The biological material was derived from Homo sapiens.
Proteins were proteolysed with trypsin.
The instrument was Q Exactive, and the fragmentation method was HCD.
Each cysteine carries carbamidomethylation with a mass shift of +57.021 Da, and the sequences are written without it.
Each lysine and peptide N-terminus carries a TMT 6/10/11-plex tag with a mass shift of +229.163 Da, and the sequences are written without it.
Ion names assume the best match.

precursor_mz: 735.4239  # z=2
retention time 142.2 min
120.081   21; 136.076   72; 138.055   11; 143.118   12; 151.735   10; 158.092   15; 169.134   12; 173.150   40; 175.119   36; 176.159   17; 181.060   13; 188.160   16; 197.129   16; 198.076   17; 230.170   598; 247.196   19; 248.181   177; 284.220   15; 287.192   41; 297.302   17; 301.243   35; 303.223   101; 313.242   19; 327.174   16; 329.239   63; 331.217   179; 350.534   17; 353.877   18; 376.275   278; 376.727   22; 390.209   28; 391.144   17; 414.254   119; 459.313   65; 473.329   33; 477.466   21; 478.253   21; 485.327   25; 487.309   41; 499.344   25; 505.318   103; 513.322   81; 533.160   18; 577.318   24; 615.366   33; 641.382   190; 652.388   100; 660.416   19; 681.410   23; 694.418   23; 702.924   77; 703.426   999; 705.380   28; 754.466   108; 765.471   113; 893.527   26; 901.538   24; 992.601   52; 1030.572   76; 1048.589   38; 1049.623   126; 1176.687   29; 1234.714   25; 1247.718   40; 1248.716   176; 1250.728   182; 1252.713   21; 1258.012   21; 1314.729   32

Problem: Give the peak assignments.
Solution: 376.28 is y1, 505.32 is y2, 652.39 is y3, 765.47 is y4, 893.53 is y5, 992.60 is y6, 331.22 is b1, 478.25 is b2, 577.32 is b3, 705.38 is b4, 487.31 is y2-H2O, 414.25 is b2-CH4SO, 513.32 is b3-CH4SO, 641.38 is b4-CH4SO, 754.47 is b5-CH4SO, 901.54 is b6-CH4SO, 1030.57 is b7-CH4SO, 303.22 is a1, 703.43 is precursor-CH4SO^2, 120.08 is Imm-F, 230.17 is whole tag

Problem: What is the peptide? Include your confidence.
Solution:
1. TM[Oxidation]VQLFEK - 99%

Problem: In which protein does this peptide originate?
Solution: Signal recognition particle receptor subunit alpha (SRPRA, P08240), residues 485 to 492.

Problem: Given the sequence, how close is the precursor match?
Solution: Compared with the calculated m/z (735.4255), the error amounts to -2.2 ppm.